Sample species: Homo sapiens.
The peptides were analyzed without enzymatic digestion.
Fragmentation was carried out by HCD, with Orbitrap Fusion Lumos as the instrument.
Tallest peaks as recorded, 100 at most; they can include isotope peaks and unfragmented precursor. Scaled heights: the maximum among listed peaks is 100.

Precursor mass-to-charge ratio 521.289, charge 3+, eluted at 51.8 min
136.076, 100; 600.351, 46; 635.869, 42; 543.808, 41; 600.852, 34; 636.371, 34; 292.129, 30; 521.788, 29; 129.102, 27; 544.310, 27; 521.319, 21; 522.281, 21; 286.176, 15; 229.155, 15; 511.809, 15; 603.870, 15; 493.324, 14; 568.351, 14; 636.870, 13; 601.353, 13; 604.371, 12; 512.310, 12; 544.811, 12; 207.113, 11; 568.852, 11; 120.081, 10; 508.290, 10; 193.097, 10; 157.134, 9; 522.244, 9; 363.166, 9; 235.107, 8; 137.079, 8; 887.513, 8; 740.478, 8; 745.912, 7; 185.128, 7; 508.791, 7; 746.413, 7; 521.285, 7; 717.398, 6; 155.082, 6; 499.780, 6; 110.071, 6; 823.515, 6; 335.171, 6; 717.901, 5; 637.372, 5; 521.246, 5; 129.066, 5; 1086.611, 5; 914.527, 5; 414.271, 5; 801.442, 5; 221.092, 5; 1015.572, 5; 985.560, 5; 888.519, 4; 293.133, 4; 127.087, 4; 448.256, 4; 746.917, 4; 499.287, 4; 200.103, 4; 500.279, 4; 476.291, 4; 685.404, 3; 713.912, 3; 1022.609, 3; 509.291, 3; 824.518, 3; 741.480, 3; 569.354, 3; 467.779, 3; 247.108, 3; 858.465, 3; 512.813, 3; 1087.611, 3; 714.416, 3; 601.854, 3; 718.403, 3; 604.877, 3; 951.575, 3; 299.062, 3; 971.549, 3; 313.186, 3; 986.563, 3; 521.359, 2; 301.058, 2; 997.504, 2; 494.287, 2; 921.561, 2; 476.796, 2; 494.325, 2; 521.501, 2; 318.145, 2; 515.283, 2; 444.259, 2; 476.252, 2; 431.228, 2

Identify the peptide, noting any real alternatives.
- AGYALAQM[Oxidation]GRLKGPL: 99%

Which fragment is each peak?
mz,ion
229.16,y2
286.18,y3
414.27,y4
740.48,y7
887.51,y8
444.26,y8++
1015.57,y9
508.29,y9++
1086.61,y10
543.81,y10++
600.35,y11++
635.87,y12++
717.40,y13++
745.91,y14++
129.07,b2
292.13,b3
363.17,b4
476.25,b5
823.52,y8-CH4SO
951.58,y9-CH4SO
476.29,y9-CH4SO++
499.78,y9-NH3++
1022.61,y10-CH4SO
511.81,y10-CH4SO++
568.35,y11-CH4SO++
603.87,y12-CH4SO++
685.40,y13-CH4SO++
713.91,y14-CH4SO++
335.17,a4
448.26,a5
515.28,precursor-H2O+++
521.29,precursor+++
127.09,int. GP-CO
155.08,int. GP
157.13,int. AL-CO
185.13,int. AL
193.10,int. GY-CO
200.10,int. AQ
207.11,int. YA-CO
221.09,int. GY
235.11,int. YA
313.19,int. LAQ
136.08,Y immonium
137.08,Y immonium 13C
293.13,b3 13C
476.80,y9-CH4SO++ 13C
500.28,y9-NH3++ 13C
508.79,y9++ 13C
509.29,y9++ 13C2
512.31,y10-CH4SO++ 13C
512.81,y10-CH4SO++ 13C2
544.31,y10++ 13C
544.81,y10++ 13C2
568.85,y11-CH4SO++ 13C
569.35,y11-CH4SO++ 13C2
600.85,y11++ 13C
601.35,y11++ 13C2
601.85,y11++ 13C3
604.37,y12-CH4SO++ 13C
604.88,y12-CH4SO++ 13C2
636.37,y12++ 13C
636.87,y12++ 13C2
637.37,y12++ 13C3
714.42,y14-CH4SO++ 13C
717.90,y13++ 13C
718.40,y13++ 13C2
741.48,y7 13C
746.41,y14++ 13C
746.92,y14++ 13C2
824.52,y8-CH4SO 13C
888.52,y8 13C
1087.61,y10 13C

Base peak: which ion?
The peak at m/z 136.076 is Y immonium: the immonium ion of tyrosine.